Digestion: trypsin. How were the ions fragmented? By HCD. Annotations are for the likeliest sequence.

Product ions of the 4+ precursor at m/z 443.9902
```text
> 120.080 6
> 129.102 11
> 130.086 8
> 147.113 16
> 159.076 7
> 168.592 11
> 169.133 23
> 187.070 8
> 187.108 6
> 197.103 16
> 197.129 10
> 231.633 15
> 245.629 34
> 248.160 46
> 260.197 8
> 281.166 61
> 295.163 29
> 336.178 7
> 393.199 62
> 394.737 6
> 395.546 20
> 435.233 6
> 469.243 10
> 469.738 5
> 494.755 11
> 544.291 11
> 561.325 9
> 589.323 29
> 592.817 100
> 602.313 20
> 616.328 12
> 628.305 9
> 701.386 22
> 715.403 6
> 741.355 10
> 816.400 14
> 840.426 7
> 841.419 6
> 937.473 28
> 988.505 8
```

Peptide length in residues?
A total of 16 residues.

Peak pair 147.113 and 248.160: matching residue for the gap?
That is a gap of 101.047, so it matches threonine (T) (residue mass 101.048).

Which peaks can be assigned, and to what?
129.102 y1-H2O; 130.086 y1-NH3; 147.113 y1; 168.592 b2++; 169.133 int PV-CO; 197.103 b3++; 197.129 int PV; 245.629 b4++; 248.160 y2; 295.163 b5++; 336.178 b2; 393.199 b3; 395.546 y11+++; 494.755 y9++; 544.291 y10++; 561.325 a5; 589.323 b5; 592.817 y11++; 988.505 y9

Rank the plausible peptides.
(ac)-RHGPVPVEARTAPDTK - 99%

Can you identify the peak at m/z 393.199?
That's b3 at m/z 393.199, in other words the first 3 residues (RHG), charge 1+.

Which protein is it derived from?
Tenascin-X (TNXB, P22105), residues 3338 to 3353.

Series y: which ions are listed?
y1, y2, y9, y10 and y11.